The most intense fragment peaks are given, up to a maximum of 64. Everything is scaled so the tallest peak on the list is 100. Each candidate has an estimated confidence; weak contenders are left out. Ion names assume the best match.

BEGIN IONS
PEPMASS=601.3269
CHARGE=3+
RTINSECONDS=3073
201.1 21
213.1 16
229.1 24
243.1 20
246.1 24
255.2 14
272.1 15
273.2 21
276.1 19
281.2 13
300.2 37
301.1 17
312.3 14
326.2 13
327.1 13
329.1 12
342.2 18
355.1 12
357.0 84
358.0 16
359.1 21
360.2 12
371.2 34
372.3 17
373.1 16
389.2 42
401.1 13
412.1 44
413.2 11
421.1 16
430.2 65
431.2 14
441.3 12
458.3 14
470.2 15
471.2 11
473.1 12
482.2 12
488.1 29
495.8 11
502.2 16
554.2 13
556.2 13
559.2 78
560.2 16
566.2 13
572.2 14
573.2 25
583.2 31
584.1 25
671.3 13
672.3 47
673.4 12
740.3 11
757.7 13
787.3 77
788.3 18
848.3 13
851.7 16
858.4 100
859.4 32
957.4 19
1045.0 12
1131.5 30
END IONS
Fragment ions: 246.1 (y_2); 272.1 (a_3); 300.2 (b_3); 342.2 (y_3-NH3); 359.1 (y_3); 371.2 (b_4); 412.1 (y_4-H2O); 430.2 (y_4); 431.2 (y_4 iso1); 554.2 (b_7-H2O); 559.2 (y_5); 560.2 (y_5 iso1); 566.2 (y_11++ or b_13++); 572.2 (b_7); 671.3 (b_8); 672.3 (y_6); 673.4 (y_6 iso1); 740.3 (b_9-H2O); 787.3 (y_7); 788.3 (y_7 iso1); 858.4 (y_8); 859.4 (y_8 iso1); 957.4 (y_9); 1131.5 (y_11)
Peptide: SVIASGGVSSVADLEALAR (99%)
PTMs: none | Chemical formula: C76H132N22O28 | Calculated mass: 1800.9581 Da | Explained intensity: 51% | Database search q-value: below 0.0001 | Species: Bacillus subtilis | Observed mass: 1800.959 Da

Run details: The sample was taken from Bacillus subtilis subsp. subtilis NCIB 3610 = ATCC 6051 = DSM 10. Recorded for this sample: strain: NCIB 3610; material: pellicle biofilm cells; time: 28 h. Peptides were produced with trypsin as the protease. Fragmentation by HCD. Fragments were measured at unit resolution, so match them within 0.5 m/z.